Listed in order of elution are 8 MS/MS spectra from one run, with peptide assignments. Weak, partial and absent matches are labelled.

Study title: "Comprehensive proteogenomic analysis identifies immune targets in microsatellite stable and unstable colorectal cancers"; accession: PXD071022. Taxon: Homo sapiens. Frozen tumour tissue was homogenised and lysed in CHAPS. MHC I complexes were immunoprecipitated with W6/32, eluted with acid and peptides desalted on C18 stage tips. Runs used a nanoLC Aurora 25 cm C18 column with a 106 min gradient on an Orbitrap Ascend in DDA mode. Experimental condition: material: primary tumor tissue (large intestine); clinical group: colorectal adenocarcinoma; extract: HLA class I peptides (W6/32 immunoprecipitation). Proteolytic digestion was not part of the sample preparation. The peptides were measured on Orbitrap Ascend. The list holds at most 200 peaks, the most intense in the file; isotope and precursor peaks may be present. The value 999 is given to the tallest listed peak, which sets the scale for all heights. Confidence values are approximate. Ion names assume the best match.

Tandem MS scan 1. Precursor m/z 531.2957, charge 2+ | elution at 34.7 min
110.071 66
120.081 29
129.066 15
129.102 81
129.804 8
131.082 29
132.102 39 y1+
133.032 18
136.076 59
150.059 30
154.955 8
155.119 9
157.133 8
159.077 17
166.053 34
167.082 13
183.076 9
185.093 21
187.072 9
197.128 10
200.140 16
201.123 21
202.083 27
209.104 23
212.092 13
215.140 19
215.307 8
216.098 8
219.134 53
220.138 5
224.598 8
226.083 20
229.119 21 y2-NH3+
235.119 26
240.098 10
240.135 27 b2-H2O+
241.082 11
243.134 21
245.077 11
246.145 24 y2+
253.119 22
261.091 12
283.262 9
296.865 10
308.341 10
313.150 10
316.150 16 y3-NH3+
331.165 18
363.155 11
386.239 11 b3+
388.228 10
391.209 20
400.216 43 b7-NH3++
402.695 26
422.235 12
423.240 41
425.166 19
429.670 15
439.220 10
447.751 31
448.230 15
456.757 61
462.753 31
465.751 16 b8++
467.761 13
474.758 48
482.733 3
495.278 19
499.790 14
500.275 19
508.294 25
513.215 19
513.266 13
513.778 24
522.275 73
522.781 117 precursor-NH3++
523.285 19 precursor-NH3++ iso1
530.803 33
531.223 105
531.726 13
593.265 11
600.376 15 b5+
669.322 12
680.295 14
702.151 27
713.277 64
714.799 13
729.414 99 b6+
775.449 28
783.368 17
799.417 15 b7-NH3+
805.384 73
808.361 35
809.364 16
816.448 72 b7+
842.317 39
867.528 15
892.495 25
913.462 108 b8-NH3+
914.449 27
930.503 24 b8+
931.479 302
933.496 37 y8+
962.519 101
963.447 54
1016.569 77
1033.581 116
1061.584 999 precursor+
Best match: KEKTLESNL
Certainty: confident
Elemental formula: C45H80N12O17; Backbone bonds with an ion: 6 of 8; Neutral mass: 1060.577 Da

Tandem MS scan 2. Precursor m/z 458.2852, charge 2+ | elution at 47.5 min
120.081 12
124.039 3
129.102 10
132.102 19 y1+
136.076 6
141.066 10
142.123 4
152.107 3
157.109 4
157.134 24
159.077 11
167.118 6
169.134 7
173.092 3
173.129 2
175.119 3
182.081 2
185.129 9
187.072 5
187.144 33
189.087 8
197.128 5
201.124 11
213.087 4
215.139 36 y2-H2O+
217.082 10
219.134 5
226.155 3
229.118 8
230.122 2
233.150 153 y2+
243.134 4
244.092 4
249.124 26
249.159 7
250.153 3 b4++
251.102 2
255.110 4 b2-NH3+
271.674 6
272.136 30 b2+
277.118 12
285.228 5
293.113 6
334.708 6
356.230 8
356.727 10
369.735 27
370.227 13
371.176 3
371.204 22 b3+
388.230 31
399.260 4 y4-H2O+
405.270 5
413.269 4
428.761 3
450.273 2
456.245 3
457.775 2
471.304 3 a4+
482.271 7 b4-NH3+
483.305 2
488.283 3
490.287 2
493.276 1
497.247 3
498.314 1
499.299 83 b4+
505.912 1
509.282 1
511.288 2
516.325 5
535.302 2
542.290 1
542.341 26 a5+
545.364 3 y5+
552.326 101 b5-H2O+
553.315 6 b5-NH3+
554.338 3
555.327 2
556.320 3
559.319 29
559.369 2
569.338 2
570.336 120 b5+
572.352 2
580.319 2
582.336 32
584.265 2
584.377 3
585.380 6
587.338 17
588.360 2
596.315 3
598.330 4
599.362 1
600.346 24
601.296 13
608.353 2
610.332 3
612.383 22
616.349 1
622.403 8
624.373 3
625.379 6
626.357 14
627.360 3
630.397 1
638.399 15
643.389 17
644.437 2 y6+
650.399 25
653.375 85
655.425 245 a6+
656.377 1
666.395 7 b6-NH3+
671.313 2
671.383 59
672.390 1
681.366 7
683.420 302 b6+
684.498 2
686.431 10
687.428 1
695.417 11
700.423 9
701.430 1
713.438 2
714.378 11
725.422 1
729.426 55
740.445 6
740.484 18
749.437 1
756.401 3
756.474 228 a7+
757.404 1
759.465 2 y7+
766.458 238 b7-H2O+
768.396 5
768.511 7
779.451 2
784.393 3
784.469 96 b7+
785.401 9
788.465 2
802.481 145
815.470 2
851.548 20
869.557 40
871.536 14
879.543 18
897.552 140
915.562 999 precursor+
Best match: RDVKALTL
Certainty: leaning
Alternative assignments: DVRKALTI (doubtful)
Different peptides fit this precursor.
Neutral mass: 914.556 Da

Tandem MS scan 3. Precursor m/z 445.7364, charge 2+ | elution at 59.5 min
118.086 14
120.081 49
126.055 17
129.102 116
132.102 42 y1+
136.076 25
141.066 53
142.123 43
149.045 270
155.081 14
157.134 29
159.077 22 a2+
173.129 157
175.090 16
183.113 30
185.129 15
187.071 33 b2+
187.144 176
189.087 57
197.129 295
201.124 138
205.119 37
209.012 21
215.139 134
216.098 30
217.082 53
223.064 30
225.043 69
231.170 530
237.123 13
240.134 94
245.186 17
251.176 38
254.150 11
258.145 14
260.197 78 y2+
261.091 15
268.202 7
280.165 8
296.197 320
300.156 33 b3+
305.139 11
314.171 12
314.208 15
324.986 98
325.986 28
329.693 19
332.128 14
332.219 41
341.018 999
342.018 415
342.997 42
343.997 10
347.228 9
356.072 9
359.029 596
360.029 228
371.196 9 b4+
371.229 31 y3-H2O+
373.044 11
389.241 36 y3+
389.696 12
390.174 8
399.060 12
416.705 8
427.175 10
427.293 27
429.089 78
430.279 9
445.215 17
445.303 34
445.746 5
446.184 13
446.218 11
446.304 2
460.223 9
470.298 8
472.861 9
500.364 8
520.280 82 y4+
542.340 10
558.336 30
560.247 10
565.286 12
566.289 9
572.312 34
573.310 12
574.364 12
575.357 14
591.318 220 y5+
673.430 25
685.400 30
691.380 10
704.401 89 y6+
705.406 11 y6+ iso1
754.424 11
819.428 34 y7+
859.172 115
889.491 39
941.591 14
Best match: ADIAMEKL
Certainty: fairly confident
Elemental formula: C38H67N9O13S; Backbone bonds with an ion: 7 of 7; Neutral mass: 889.458 Da

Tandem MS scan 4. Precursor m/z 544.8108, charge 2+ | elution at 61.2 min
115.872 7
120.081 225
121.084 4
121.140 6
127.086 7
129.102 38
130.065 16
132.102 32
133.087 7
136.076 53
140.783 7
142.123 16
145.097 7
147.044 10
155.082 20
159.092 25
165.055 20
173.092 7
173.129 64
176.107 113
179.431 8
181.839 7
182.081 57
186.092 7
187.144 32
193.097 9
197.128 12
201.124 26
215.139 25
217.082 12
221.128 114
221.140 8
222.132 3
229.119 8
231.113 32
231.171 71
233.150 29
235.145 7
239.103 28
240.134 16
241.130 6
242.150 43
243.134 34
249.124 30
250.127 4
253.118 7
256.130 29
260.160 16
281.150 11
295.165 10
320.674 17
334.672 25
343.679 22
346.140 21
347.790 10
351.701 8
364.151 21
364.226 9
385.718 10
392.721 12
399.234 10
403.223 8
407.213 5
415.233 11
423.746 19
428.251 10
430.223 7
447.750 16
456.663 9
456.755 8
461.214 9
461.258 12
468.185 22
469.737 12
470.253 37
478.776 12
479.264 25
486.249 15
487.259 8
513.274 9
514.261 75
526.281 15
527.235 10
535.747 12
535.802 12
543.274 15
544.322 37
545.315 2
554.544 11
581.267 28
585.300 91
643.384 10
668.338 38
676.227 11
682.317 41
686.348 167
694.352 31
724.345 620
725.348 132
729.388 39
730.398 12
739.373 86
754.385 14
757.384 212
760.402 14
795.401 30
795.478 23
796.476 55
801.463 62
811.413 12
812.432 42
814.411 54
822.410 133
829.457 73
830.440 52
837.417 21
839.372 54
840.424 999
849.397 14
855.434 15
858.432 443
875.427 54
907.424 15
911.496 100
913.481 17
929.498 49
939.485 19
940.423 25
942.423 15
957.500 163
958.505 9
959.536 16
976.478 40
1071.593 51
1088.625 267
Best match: unknown
Neutral mass: 1087.607 Da
A peptide near this m/z would explain some peaks: FTDPRTMGY [z=2] - y1+ 182.08, y2+ 239.10, b2+ 249.12, b3+ 364.15, y6+ 724.35, y7+ 839.37, b7+ 849.40, y8+ 940.42

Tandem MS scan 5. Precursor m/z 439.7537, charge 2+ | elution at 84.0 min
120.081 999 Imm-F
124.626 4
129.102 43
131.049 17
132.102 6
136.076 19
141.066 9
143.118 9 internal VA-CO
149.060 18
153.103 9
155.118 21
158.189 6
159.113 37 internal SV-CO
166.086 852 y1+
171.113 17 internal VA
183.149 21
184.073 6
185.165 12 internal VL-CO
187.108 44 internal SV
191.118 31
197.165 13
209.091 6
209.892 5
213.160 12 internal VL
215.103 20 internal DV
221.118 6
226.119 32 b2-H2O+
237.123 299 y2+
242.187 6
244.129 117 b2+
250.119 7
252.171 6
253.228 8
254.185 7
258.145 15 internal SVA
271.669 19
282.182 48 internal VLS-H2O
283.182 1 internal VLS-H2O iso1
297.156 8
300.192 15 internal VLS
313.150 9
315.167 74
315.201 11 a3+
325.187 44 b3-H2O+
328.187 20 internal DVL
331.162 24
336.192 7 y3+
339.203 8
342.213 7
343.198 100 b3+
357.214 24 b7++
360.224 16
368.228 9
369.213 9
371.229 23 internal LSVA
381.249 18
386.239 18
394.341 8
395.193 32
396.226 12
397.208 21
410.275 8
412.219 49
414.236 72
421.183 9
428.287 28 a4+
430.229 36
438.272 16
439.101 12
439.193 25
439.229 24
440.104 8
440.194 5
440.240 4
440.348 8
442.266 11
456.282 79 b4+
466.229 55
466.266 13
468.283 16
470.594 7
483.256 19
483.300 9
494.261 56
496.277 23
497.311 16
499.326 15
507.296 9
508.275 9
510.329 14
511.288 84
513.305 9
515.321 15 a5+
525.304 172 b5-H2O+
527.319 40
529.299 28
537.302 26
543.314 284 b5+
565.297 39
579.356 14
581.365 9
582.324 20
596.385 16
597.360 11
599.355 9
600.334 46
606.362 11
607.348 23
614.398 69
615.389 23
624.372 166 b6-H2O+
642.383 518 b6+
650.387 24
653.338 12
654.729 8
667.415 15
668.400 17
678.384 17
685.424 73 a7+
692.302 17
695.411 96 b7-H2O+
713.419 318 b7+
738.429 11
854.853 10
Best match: KDVLSVAF
Certainty: fairly confident
Elemental formula: C41H67N9O12; Backbone bonds with an ion: 6 of 7; Neutral mass: 877.493 Da

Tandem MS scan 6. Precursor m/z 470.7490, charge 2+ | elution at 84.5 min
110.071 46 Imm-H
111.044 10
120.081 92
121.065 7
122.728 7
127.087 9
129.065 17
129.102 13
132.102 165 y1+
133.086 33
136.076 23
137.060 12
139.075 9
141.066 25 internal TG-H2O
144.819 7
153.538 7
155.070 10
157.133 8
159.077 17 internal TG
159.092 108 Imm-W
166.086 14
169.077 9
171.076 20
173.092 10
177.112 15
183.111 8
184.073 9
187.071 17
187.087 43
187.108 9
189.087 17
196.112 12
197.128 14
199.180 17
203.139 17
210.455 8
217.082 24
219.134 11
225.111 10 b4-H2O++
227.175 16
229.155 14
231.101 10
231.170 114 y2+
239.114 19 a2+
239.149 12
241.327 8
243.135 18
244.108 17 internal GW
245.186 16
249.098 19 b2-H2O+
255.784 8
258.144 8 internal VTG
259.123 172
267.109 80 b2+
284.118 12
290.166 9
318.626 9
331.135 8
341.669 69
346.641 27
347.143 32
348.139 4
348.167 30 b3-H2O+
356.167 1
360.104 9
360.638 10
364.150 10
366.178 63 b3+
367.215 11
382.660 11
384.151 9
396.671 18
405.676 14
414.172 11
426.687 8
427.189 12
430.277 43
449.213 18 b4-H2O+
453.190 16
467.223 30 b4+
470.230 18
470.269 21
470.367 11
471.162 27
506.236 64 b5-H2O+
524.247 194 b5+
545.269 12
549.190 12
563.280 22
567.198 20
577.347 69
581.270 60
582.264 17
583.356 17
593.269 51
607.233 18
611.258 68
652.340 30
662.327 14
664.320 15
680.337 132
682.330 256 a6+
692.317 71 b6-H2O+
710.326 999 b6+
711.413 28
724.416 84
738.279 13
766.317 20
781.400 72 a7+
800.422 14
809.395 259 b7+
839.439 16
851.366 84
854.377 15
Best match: HEVTGWVL
Certainty: fairly confident
Elemental formula: C44H65N11O12; Backbone bonds with an ion: 6 of 7; Neutral mass: 939.483 Da

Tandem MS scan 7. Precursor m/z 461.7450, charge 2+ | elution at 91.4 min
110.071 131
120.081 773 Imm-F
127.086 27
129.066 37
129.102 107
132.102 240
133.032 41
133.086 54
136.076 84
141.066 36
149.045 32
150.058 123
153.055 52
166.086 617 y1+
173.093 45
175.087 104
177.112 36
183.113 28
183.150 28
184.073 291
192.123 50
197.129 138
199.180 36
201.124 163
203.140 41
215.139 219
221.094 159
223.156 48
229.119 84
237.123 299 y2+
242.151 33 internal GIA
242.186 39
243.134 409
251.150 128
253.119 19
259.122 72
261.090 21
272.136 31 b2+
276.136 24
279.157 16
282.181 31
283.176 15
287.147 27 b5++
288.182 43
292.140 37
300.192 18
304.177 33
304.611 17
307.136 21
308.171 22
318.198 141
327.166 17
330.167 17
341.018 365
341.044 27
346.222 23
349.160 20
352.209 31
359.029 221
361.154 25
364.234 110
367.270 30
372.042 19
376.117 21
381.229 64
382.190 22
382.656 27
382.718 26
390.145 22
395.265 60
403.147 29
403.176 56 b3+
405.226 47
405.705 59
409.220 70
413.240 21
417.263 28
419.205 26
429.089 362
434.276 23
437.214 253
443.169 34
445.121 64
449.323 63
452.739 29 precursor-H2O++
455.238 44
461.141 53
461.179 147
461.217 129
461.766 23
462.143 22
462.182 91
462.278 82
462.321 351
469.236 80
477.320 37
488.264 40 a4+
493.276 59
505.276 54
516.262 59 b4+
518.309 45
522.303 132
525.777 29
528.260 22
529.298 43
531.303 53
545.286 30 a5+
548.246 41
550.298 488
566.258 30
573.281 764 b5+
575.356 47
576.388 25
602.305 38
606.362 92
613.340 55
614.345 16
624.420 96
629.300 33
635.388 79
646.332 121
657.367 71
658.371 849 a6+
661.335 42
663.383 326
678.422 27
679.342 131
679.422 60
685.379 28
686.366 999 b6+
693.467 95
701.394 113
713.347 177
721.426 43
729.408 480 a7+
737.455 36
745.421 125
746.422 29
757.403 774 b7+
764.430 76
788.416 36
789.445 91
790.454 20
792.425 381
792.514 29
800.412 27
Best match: RDMIGIAF
Certainty: fairly confident
Elemental formula: C41H67N11O11S; Backbone bonds with an ion: 6 of 7; Neutral mass: 921.475 Da

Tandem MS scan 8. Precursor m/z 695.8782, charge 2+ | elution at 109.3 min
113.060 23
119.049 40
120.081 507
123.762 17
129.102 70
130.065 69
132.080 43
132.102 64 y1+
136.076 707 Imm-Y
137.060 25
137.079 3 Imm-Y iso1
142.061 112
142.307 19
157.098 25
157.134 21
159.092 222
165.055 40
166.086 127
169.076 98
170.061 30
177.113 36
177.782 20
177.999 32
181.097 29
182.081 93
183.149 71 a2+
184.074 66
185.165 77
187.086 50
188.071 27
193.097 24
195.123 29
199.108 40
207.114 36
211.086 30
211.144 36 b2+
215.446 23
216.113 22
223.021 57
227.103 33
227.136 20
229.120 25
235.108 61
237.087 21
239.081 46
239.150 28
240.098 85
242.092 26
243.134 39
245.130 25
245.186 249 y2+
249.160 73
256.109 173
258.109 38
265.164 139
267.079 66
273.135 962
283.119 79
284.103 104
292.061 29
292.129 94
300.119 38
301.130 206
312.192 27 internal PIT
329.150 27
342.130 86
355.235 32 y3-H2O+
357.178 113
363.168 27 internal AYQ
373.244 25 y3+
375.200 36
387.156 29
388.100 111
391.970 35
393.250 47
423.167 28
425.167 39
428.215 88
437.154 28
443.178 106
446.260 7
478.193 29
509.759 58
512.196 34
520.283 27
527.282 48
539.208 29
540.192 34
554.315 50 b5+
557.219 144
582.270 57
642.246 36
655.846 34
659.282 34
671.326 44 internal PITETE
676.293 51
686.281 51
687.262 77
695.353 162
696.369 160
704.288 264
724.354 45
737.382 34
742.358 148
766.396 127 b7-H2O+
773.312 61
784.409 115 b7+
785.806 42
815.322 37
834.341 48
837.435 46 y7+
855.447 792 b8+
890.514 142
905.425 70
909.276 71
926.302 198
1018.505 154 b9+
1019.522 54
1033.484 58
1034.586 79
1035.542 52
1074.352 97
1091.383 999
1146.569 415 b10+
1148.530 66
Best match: IPITETEAYQLL
Certainty: confident
Elemental formula: C64H103N13O21; Backbone bonds with an ion: 7 of 11; Neutral mass: 1389.742 Da